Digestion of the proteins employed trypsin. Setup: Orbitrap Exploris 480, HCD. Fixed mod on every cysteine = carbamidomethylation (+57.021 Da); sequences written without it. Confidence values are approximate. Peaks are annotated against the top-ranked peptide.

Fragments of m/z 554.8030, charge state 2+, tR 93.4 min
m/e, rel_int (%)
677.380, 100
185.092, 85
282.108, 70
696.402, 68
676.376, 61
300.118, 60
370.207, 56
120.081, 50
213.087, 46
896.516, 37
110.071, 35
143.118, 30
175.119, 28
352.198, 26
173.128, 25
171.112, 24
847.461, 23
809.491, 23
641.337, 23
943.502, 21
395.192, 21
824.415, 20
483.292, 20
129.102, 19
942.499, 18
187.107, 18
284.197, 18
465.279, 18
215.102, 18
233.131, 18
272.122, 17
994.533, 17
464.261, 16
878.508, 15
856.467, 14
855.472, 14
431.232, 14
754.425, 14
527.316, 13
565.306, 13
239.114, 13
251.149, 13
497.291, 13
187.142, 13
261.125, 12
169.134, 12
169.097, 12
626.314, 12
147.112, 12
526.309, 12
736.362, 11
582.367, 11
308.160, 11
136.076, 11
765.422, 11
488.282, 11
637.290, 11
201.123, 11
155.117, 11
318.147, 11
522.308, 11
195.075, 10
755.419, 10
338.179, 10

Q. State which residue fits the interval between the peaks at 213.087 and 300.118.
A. The step is 87.031; serine (S) has residue mass 87.032 and matches it.

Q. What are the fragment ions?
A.
mz,ion
185.092,a2
282.108,b3-H2O
696.402,y6
300.118,b3
370.207,y3
213.087,b2
896.516,y8
110.071,imm. H
352.198,y3-H2O
173.128,internal-SI-CO
809.491,y7
395.192,b4-H2O
483.292,y4
465.279,y4-H2O
272.122,a3
464.261,internal-NVIH
878.508,y8-H2O
239.114,internal-HT
251.149,internal-IH
497.291,y9^2
626.314,b6
582.367,y5
488.282,y9-H2O^2
201.123,internal-SI
195.075,b2-H2O

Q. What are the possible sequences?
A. DPSINVIHTI
Estimated confidence: secure
Also possible: none found

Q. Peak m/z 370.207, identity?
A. m/z 370.207 is identified as y3, representing the last 3 residues (HTI), charge 1+.